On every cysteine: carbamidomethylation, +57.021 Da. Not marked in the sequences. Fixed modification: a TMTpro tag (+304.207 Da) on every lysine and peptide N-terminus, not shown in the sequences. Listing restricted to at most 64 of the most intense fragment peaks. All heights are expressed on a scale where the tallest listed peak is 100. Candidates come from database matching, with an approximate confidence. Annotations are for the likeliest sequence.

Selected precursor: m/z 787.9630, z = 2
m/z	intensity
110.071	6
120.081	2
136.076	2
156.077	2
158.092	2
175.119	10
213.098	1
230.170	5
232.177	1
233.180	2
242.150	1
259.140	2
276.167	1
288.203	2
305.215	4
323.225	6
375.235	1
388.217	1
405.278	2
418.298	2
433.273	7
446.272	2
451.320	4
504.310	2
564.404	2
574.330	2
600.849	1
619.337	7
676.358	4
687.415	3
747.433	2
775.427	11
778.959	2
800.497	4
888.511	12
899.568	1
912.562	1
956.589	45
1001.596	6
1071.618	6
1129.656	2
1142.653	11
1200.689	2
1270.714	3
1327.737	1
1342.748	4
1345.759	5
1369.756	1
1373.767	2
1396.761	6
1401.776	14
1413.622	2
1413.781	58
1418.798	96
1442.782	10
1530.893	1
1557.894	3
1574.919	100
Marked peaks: 175.119 is y1, 276.167 is y2, 375.235 is y3, 446.272 is y4, 574.330 is y5, 687.415 is y6, 800.497 is y7, 899.568 is y8, 956.589 is y9, 1071.618 is y10, 1142.653 is y11, 433.273 is b1, 504.310 is b2, 619.337 is b3, 676.358 is b4, 775.427 is b5, 888.511 is b6, 1001.596 is b7, 1129.656 is b8, 1200.689 is b9, 158.092 is y1-17, 259.140 is y2-17, 405.278 is a1, 747.433 is a5, 778.959 is prec-18^2+, 1574.919 is prec, 305.215 is tag ion
First choice: QADGVLLQAVTR
Confidence in the match: high, 99%
Modified residues: only the fixed ones; Chemical formula: C62[13C]7H120N18[15N]2O21; Mass error: +0.1 ppm; Matched intensity: 51%; From protein: Cadherin EGF LAG seven-pass G-type receptor 2 (Celsr2, Q9QYP2); Position in protein: 873-884; Protein's organism: Rattus norvegicus; Residues whose order the peaks leave open: none

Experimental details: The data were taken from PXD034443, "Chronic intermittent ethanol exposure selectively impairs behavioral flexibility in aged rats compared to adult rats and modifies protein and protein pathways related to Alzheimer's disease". Organism of origin: Rattus norvegicus. Sample conditions: material: hippocampus; time: young adult (8 weeks old at start); tmt mix: ethanol gavage and water gavage rats; fraction: 2. Cleavage enzyme: trypsin. Source instrument: Q Exactive HF.